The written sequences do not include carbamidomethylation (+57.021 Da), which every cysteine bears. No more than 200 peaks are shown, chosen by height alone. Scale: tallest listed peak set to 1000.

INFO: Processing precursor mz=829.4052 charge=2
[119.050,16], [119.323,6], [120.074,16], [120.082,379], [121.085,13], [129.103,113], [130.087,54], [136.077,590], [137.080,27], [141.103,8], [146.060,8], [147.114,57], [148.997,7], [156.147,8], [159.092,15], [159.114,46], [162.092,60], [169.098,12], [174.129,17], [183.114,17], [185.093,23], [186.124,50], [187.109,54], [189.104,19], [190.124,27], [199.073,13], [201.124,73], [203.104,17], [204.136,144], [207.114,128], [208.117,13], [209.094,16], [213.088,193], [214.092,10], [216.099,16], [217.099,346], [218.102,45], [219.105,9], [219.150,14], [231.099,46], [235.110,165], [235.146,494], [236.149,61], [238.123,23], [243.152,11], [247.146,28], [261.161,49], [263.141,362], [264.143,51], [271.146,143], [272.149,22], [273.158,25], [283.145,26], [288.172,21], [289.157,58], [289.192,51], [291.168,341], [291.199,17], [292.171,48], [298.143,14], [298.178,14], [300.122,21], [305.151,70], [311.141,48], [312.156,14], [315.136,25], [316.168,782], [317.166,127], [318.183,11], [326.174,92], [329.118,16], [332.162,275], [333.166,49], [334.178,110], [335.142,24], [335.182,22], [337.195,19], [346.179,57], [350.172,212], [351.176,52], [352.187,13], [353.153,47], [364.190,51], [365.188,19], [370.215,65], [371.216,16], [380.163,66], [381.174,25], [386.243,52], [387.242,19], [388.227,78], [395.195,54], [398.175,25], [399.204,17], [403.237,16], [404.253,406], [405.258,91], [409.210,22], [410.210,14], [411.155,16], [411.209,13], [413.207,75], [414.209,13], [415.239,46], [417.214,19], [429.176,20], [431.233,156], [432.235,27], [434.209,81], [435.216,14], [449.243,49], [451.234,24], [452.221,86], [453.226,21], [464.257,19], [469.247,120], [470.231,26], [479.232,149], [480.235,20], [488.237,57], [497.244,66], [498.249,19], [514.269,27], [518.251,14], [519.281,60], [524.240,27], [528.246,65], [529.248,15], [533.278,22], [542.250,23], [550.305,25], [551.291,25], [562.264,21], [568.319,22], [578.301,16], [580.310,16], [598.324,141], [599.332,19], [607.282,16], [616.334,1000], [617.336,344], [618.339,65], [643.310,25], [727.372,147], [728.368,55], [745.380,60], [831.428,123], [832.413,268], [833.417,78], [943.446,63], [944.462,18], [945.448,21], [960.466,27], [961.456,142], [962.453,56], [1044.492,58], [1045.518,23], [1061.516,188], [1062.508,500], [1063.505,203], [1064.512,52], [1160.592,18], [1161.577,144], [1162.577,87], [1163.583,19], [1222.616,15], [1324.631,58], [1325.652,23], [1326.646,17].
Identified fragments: 120.082 (Imm-F); 121.085 (Imm-F iso1); 129.103 (y1-H2O); 130.087 (y1-NH3); 136.077 (Imm-Y); 137.080 (Imm-Y iso1); 147.114 (y1); 183.114 (internal-VT-H2O); 185.093 (internal-PD-CO); 186.124 (y2-H2O); 187.109 (y2-NH3); 201.124 (internal-VT); 203.104 (internal-TE-CO); 204.136 (y2); 207.114 (a2); 208.117 (a2 iso1); 213.088 (internal-PD); 214.092 (internal-PD iso1); 217.099 (b2-H2O); 218.102 (b2-H2O iso1); 219.105 (b2-H2O iso2); 231.099 (internal-TE); 235.110 (b2); 235.146 (internal-VY-CO); 236.149 (internal-VY-CO iso1); 263.141 (internal-VY); 264.143 (internal-VY iso1); 273.158 (y3-H2O); 291.168 (y3); 292.171 (y3 iso1); 316.168 (b3-H2O); 326.174 (internal-PDL); 332.162 (internal-SVY-H2O); 333.166 (internal-SVY-H2O iso1); 334.178 (b3); 335.182 (b3 iso1); 350.172 (internal-SVY); 351.176 (internal-SVY iso1); 364.190 (y7-H2O++); 386.243 (y4-H2O); 404.253 (y4); 405.258 (y4 iso1); 413.207 (internal-PDLS); 414.209 (internal-PDLS iso1); 449.243 (internal-SVYV); 469.247 (a4); 470.231 (internal-PDLSG); 479.232 (b4-H2O); 480.235 (b4-H2O iso1); 497.244 (b4); 498.249 (b4 iso1); 519.281 (y5); 578.301 (b5-H2O); 598.324 (y6-H2O); 599.332 (y6-H2O iso1); 616.334 (y6); 617.336 (y6 iso1); 618.339 (y6 iso2); 727.372 (y7-H2O); 728.368 (y7-H2O iso1); 745.380 (y7); 832.413 (y8); 833.417 (y8 iso1); 943.446 (y9-H2O); 961.456 (y9); 962.453 (y9 iso1); 1044.492 (y10-H2O); 1062.508 (y10); 1063.505 (y10 iso1); 1064.512 (y10 iso2); 1161.577 (y11); 1162.577 (y11 iso1); 1163.583 (y11 iso2); 1324.631 (y12)
Top candidate: FSVYVTESQ(deam)PDLSGK
Estimated confidence: very high, 99%
Molecular formula: C74H112N16O27 | Calculated mass: 1656.7883 Da | Matched intensity: 77% | Protein's organism: Homo sapiens | Neutral mass: 1656.796 Da | Order taken from the database: F1-S2

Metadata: Sample from Homo sapiens. The digest was prepared with trypsin. Fragmentation method: HCD.